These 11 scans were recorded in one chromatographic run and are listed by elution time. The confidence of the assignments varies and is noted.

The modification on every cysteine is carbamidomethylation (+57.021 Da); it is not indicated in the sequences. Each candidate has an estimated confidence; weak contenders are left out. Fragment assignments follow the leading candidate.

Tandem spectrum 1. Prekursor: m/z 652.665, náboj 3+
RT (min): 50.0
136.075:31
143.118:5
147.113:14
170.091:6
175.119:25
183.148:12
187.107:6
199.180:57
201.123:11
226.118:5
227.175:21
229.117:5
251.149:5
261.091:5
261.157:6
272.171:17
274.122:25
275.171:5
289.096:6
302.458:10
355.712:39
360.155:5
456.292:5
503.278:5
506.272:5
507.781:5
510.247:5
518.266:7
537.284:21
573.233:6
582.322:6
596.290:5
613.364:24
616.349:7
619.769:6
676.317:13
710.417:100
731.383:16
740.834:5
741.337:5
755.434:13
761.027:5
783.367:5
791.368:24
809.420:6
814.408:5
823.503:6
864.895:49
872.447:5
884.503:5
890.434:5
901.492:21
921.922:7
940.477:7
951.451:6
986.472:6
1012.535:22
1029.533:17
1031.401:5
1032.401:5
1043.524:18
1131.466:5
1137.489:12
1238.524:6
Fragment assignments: y1 = 147.113, y7 = 613.364, y8 = 710.417, y8++ = 355.712, y9 = 823.503, b10 = 1031.401, b16++ = 783.367, y2-NH3 = 187.107, b5-H2O = 573.233, int(PGA) = 226.118, b10 13C = 1032.401
Proposed sequence: ESDKMPDNGGVLPPGAALGK isolated at M+3 (tentative, 50%); ESDKMPDN(+0.98)GGVLPPGAALGK isolated at M+2 (tentative, 40%)
A deamidated peptide is hard to tell from a heavier isotope of the unmodified one.

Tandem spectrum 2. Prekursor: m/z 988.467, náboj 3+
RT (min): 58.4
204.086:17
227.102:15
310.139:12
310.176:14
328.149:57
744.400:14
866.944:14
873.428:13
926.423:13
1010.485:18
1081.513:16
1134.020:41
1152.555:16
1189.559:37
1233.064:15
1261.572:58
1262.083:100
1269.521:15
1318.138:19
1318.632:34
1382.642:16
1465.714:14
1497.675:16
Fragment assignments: y2 = 310.176, y6 = 744.400, y7 = 873.428, y8 = 1010.485, y9 = 1081.513, y10 = 1152.555, y12 = 1382.642, y13 = 1497.675, y22++ = 1233.064, y23++ = 1261.572, y24++ = 1318.138, b3 = 328.149, b14 = 1465.714, b3-H2O = 310.139, int(PE) = 227.102, y23++ 13C = 1262.083, y24++ 13C = 1318.632
Proposed sequence: TPELGAQTSIHCAVDETAAHETGLYYK isolated at M+1 (good, 90%)
Cleavages seen: 11 of 26
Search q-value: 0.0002

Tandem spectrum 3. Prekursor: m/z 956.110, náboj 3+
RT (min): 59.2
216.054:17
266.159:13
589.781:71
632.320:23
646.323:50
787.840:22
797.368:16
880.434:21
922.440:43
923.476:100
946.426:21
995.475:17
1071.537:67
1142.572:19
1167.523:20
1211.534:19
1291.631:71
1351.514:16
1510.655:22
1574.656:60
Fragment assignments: y8 = 880.434, y9 = 995.475, y11 = 1167.523, y14 = 1574.656, y14++ = 787.840, b2 = 266.159, b10++ = 589.781, b11 = 1291.631, b11++ = 646.323, y14-CH4SO = 1510.655
Proposed sequence: HKIDFVAHDDIPYM(+15.99)GDDGVDDLYAK isolated at M+1 (good, 90%)
Cleavages seen: 6 of 24
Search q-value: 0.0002

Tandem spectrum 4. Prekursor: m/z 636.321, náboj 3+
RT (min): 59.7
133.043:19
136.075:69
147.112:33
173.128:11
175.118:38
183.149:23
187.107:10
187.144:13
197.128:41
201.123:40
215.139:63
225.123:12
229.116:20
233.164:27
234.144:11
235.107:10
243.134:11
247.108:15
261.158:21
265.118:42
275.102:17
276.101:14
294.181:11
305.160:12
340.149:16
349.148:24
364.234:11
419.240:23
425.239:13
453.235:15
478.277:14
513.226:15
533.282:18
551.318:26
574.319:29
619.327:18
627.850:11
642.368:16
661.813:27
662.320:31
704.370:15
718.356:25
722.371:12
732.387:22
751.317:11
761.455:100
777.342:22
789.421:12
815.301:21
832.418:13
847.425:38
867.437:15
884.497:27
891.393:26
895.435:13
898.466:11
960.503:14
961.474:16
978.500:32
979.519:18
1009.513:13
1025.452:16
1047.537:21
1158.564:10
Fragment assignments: y1 = 147.112, y2 = 234.144, y5 = 574.319, y7 = 732.387, y8 = 847.425, y9 = 960.503, y10 = 1047.537, y12++ = 661.813, y13++ = 718.356, y15++ = 832.418, b2 = 243.134, y11-NH3 = 1158.564, b2-H2O = 225.123, b3-H2O = 340.149, b4-H2O = 453.235, a2 = 215.139, y12++ 13C = 662.320
Proposed sequence: EIDLLM(+15.99)QSLDGTPDKSK isolated at M+1 (firm, 99%)
Cleavages seen: 10 of 16
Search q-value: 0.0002
Protein: Enolase (A0A7M7H5E7)

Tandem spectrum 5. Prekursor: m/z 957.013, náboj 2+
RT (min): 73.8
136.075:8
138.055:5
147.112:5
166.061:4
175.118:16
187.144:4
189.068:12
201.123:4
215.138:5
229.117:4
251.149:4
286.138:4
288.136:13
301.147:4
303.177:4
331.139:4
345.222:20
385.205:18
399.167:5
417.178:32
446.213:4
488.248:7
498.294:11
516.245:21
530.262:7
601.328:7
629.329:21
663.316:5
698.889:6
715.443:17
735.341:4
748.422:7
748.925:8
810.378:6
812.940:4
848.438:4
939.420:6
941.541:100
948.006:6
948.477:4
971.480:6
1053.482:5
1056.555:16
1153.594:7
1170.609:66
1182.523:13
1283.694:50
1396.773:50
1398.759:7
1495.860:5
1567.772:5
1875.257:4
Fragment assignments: y1 = 175.118, y3 = 345.222, y6 = 715.443, y8 = 941.541, y9 = 1056.555, y10 = 1170.609, y11 = 1283.694, y12 = 1396.773, y12++ = 698.889, y13++ = 748.422, y14++ = 812.940, b2 = 189.068, b3 = 288.136, b4 = 417.178, b5 = 516.245, b6 = 629.329, b9 = 971.480, b4-H2O = 399.167, a5 = 488.248, precursor-NH3++ = 948.006, int(VE-CO) = 201.123, int(VE) = 229.117, int(GVE) = 286.138, int(GVEV) = 385.205, y13++ 13C = 748.925
Proposed sequence: MGVEVLINDPEKLEGIR isolated at M+1 (firm, 99%)
Cleavages seen: 11 of 16
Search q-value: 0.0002
Protein: T-complex protein 1 subunit alpha (100115577, A0A7M7G490)

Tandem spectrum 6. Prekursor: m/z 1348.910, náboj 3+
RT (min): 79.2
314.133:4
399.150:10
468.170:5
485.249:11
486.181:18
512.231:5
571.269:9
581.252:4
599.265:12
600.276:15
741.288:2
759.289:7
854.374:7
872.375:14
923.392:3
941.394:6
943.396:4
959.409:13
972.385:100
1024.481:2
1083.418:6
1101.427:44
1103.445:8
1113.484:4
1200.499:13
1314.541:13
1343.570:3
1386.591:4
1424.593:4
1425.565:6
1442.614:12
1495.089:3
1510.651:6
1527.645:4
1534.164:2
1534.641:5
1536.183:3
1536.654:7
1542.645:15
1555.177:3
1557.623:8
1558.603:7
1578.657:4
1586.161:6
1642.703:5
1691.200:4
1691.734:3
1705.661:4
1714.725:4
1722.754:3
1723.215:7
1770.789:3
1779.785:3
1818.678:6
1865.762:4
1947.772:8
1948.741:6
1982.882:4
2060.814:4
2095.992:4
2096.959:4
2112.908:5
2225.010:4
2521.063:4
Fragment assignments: y3 = 485.249, y4 = 600.276, y7 = 972.385, y8 = 1101.427, y9 = 1200.499, y10 = 1314.541, y11 = 1442.614, y12 = 1557.623, y14 = 1818.678, y15 = 1947.772, y16 = 2060.814, y26++ = 1542.645, y27++ = 1586.161, y28++ = 1642.703, y29++ = 1722.754, b3 = 314.133, b5 = 486.181, b6 = 599.265, b7 = 759.289, b8 = 872.375, b9 = 959.409, b11 = 1113.484, b13 = 1386.591, b19 = 1982.882, b20 = 2095.992, b21 = 2225.010, b28++ = 1536.183, y8-H2O = 1083.418, y11-H2O = 1424.593, y11-NH3 = 1425.565, y26-CH4SO++ = 1510.651, y26-NH3++ = 1534.164, y30-NH3++ = 1770.789, b5-H2O = 468.170, b6-H2O = 581.252, b7-H2O = 741.288, b8-H2O = 854.374, b9-H2O = 941.394, b28-NH3++ = 1527.645, a6 = 571.269, int(PEGD) = 399.150, int(PEGDI) = 512.231
Proposed sequence: SPEGDICLSPGCIHTASSILENM(+15.99)DQNVEPCDDFYR isolated at M+2 (firm, 99%)
Cleavages seen: 19 of 34
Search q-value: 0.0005
Protein: Neprilysin-2 (100115299, A0A7M7H5N6)

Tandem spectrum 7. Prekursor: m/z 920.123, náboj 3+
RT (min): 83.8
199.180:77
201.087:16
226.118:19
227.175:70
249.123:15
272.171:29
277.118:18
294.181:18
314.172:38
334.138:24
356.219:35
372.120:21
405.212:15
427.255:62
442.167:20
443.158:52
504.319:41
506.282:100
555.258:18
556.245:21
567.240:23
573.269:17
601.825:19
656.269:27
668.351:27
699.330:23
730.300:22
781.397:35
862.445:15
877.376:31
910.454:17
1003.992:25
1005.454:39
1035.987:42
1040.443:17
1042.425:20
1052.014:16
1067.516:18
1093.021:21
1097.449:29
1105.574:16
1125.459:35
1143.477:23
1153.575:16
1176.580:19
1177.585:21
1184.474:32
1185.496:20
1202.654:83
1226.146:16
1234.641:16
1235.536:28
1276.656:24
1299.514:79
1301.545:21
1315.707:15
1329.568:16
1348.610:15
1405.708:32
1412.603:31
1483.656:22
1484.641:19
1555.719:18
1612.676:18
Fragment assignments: y2 = 294.181, y4 = 504.319, y11 = 1105.574, y12 = 1202.654, y12++ = 601.825, y13 = 1315.707, b6++ = 277.118, b10 = 1042.425, b11 = 1143.477, b12 = 1329.568, b14 = 1555.719, b11-H2O = 1125.459, b12-H2O++ = 656.269
Proposed sequence: HGGTEADCTITWILPGSSGVVDPIFK isolated at M+1 (good, 90%)
Cleavages seen: 9 of 25
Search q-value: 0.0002
Protein: Sarcosine dehydrogenase (A0A7M7H5V6)

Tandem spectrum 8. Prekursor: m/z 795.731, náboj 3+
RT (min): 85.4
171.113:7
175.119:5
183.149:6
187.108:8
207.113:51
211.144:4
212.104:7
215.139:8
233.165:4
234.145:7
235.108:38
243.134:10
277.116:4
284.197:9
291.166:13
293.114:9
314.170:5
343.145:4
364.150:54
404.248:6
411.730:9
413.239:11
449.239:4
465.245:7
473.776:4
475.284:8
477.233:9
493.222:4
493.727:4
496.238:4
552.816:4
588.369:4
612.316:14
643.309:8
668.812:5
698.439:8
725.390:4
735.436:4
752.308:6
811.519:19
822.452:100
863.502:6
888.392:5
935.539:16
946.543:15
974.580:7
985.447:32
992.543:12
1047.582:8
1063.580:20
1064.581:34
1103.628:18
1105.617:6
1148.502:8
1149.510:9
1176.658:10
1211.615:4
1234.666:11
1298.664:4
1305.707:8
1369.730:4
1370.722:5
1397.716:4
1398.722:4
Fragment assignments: y2 = 234.145, y4 = 496.238, y5 = 643.309, y7 = 888.392, y8 = 985.447, y8++ = 493.222, y9 = 1148.502, b6 = 698.439, b7 = 811.519, b8 = 974.580, b9 = 1103.628, b10 = 1234.666, b11 = 1397.716, a2 = 233.165, a11 = 1369.730, y8++ 13C = 493.727, y9 13C = 1149.510, a11 13C = 1370.722, b11 13C = 1398.722
Proposed sequence: FIRLPAIYEMYPNMFFDSK isolated at M+3 (firm, 99%)
Cleavages seen: 10 of 18
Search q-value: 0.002
Protein: Uncharacterized protein (A0A7M7TCF4)

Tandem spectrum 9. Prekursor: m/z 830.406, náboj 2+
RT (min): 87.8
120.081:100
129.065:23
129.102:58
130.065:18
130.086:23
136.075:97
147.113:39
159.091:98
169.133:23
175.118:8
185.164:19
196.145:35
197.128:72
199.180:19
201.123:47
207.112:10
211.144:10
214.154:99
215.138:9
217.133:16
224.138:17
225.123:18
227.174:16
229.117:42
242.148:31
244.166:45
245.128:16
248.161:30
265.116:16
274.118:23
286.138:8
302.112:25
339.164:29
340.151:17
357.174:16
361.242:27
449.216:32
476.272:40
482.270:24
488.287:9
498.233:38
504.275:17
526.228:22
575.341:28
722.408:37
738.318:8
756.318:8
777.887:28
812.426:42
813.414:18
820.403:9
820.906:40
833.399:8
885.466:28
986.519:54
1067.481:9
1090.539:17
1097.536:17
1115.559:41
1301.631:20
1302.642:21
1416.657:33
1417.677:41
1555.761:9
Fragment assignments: y1 = 147.113, y2 = 248.161, y3 = 361.242, y4 = 476.272, y5 = 575.341, y6 = 722.408, y7 = 885.466, y8 = 986.519, y9 = 1115.559, y10 = 1301.631, y11 = 1416.657, b2 = 242.148, b3 = 357.174, y1-H2O = 129.102, y1-NH3 = 130.086, y9-H2O = 1097.536, b2-H2O = 224.138, b2-NH3 = 225.123, b3-H2O = 339.164, b3-NH3 = 340.151, b4-NH3 = 526.228, b6-NH3 = 756.318, a2 = 214.154, precursor-H2O++ = 820.403, precursor-NH3++ = 820.906, int(LT-H2O) = 197.128, int(ID-CO) = 201.123, int(LT) = 215.138, int(ID) = 229.117, int(TY) = 265.116, int(DW-CO) = 274.118, int(DW) = 302.112, imm(F) = 120.081, imm(Y) = 136.075, imm(W) = 159.091, y10 13C = 1302.642
Proposed sequence: QIDWETYFVDLTK isolated at M+2 (good, 90%)
Cleavages seen: 11 of 12
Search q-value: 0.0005
Protein: Fatty acyl-CoA reductase (100115711, A0A7M7G670)

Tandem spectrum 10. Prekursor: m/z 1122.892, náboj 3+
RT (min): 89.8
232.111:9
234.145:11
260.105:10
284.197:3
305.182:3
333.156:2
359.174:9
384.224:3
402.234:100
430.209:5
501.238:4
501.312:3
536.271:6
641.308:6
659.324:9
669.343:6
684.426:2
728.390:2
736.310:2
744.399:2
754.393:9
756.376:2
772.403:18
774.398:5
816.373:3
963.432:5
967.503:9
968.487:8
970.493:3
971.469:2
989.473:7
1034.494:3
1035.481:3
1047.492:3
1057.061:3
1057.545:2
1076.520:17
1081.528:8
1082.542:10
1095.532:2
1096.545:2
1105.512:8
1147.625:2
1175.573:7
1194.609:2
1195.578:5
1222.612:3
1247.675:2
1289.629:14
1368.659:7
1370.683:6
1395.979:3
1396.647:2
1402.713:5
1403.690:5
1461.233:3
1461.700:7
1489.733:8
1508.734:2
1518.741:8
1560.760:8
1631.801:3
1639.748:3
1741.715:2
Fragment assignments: y2 = 234.145, y3 = 305.182, y4 = 402.234, y5 = 501.312, y8 = 774.398, y10 = 989.473, y11 = 1076.520, y12 = 1175.573, y13 = 1289.629, y14 = 1402.713, y15 = 1489.733, y16 = 1560.760, y17 = 1631.801, b2 = 260.105, b3 = 359.174, b4 = 430.209, b7 = 659.324, b8 = 772.403, y4-H2O = 384.224, y8-H2O = 756.376, y10-H2O = 971.469, b7-H2O = 641.308, b8-H2O = 754.393, a2 = 232.111, int(PLSELE) = 669.343
Proposed sequence: CVVAATGIPLSELEM(+15.99)FAASLNVSSQDSAVPASK isolated at M+1 (firm, 98%)
Cleavages seen: 18 of 32
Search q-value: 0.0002
Protein: Cytochrome b-c1 complex subunit 2, mitochondrial (100124277, A0A7M6UFT2)

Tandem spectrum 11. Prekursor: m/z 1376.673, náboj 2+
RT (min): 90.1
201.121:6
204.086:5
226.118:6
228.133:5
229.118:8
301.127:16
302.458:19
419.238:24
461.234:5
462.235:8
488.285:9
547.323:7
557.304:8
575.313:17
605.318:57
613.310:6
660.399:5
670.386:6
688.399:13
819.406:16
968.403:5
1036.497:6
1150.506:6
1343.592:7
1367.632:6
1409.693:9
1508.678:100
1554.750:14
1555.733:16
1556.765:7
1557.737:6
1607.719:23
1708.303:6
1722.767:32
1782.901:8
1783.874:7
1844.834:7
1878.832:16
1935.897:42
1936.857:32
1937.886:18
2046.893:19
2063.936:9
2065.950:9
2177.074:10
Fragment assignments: y3 = 419.238, y4 = 605.318, y6 = 819.406, y9 = 1150.506, y12 = 1508.678, y13 = 1607.719, y14 = 1722.767, y16 = 1878.832, y17 = 1935.897, y18 = 2063.936, b5 = 462.235, b6 = 575.313, b7 = 688.399, y18-NH3 = 2046.893, b6-H2O = 557.304, b7-H2O = 670.386, a6 = 547.323, precursor-NH3++ = 1367.632
Proposed sequence: AGSFVLLQGGVDVPFNDTDVDWPFR isolated at M+1 (firm, 99%)
Cleavages seen: 12 of 24
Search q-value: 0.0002

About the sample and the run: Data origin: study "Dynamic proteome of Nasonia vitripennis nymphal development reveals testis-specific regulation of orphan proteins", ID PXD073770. This one is from Nasonia vitripennis. Proteolysis: trypsin. For these measurements the instrument was Q Exactive HF.